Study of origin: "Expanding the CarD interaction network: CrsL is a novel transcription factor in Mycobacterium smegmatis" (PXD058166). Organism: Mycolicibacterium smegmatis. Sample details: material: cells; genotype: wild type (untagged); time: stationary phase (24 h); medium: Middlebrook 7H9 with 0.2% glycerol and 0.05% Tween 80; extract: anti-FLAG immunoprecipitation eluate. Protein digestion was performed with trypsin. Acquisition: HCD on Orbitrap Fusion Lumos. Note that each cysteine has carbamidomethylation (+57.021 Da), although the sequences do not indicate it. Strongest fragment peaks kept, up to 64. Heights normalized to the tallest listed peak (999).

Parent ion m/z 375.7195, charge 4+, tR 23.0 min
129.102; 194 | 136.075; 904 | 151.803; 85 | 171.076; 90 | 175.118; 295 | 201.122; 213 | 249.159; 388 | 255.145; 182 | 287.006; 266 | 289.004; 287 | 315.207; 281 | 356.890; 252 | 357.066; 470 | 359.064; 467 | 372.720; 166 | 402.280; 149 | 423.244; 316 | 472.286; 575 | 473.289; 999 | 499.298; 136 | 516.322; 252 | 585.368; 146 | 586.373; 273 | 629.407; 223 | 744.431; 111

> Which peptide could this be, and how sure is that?
#1 AQKDVLTDLNKVR 0.99

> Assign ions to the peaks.
175.118  y1
315.207  y5++
372.720  y6++
402.280  y3
423.244  y7++
499.298  y4-NH3
516.322  y4
629.407  y5
744.431  y6

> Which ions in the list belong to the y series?
y1, y3, y4, y5, y6 and y7.